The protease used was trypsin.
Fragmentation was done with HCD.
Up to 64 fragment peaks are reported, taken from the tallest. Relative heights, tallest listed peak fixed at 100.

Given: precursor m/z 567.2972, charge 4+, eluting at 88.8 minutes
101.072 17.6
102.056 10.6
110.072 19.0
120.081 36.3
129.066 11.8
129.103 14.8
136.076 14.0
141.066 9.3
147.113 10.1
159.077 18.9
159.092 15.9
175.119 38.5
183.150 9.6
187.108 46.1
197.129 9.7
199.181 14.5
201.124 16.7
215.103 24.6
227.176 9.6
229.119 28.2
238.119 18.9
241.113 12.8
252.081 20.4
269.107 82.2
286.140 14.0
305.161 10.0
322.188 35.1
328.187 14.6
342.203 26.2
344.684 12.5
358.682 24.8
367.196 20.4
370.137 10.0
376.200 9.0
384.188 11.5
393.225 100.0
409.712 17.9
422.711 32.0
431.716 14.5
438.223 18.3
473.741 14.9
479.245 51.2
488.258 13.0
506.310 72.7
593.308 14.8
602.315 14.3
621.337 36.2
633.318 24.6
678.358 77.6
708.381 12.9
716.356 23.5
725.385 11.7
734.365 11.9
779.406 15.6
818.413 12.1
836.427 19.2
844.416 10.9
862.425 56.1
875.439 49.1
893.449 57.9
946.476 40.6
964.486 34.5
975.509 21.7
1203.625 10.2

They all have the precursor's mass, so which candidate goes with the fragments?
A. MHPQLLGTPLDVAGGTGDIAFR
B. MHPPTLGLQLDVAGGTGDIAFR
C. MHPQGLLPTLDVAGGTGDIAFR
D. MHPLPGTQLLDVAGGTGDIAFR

Answer D: MHPLPGTQLLDVAGGTGDIAFR. Per candidate, the matched b and y ions number 15 for A, 16 for B, 15 for C and 20 for D.

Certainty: confident
Annotation: 175.119 (y1+ +R), 322.188 (y2+ +F), 393.225 (y3+ +A), 506.310 (y4+ +I), 621.337 (y5+ +D), 678.358 (y6+ +G), 779.406 (y7+ +T), 836.427 (y8+ +G), 893.449 (y9+ +G), 964.486 (y10+ +A), 269.107 (b2+ +MH), 479.245 (b4+ +PL), 633.318 (b6+ +PG), 734.365 (b7+ +T), 862.425 (b8+ +Q), 431.716 (b8++), 975.509 (b9+ +L), 488.258 (b9++), 1203.625 (b11+ +LD), 602.315 (b11++), 305.161 (y2-NH3+), 376.200 (y3-NH3+), 818.413 (y8-H2O+), 409.712 (y8-H2O++), 875.439 (y9-H2O+), 438.223 (y9-H2O++), 946.476 (y10-H2O+), 473.741 (y10-H2O++), 716.356 (b7-H2O+), 358.682 (b7-H2O++), 844.416 (b8-H2O+), 422.711 (b8-H2O++), 593.308 (b11-H2O++), 241.113 (a2+), 129.066 (internal AG), 141.066 (internal GT-H2O), 159.077 (internal GT), 187.108 (internal DV-CO), 199.181 (internal LL-CO), 201.124 (internal LD-CO), 215.103 (internal DV), 227.176 (internal LL), 229.119 (internal LD), 286.140 (internal DVA), 328.187 (internal LDV), 342.203 (internal LLD), 384.188 (internal PGTQ), 101.072 (imm(Q)), 110.072 (imm(H)), 120.081 (imm(F))